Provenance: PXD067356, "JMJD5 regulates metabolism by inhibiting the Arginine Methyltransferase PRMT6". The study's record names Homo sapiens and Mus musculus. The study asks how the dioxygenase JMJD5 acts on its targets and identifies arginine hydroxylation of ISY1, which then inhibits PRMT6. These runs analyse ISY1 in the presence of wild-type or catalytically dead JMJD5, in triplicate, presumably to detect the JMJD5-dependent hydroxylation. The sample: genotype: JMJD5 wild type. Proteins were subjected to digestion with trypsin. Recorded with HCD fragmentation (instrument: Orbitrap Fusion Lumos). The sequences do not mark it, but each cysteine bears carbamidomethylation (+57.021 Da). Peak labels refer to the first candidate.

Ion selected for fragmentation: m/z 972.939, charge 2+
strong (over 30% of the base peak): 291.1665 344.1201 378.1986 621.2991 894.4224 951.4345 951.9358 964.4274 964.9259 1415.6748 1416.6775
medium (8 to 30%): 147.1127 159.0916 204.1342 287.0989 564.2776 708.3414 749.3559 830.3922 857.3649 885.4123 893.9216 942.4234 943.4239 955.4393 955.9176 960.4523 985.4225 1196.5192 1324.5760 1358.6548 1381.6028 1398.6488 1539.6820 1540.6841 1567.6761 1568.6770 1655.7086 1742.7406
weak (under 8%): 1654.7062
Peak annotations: y1 +K at 147.1127, y2 +G at 204.1342, y3 +S at 291.1665, y4 +S at 378.1986, y5 +W at 564.2776, y6 +G at 621.2991, y7 +Q at 749.3559, y9 +PN at 960.4523, y13 at 1358.6548, y14 +G at 1415.6748, y14 2+ at 708.3414, y17 2+ +QGW at 893.9216, b2 +(+43.01)-DQ at 287.0989, b3 +G at 344.1201, b8 at 857.3649, b9 +Q at 985.4225, b11 +PN at 1196.5192, b12 +Q at 1324.5760, b13 +G at 1381.6028, b14 +W at 1567.6761, b15 +S at 1654.7062, y9-NH3 at 943.4239, y14-NH3 at 1398.6488, y17-NH3 2+ at 885.4123, a14 at 1539.6820, precursor-NH3 2+ at 964.4274, immonium W at 159.0916, precursor-NH3 2+ isotope at 964.9259, y14 isotope at 1416.6775, a14 isotope at 1540.6841, b14 isotope at 1568.6770, b15 isotope at 1655.7086
Best match: (+43.01)-DQGWGGGRQPNQGWSSGK (fairly high, 90%)
Modified residues: carbamylation on the N-terminus; Theoretical neutral mass: 1943.8623 Da; Protein: Trinucleotide repeat-containing gene 6B protein (TNRC6B, Q9UPQ9); Organism: Homo sapiens; Stretches of unproven order: G6-R8, P10-N11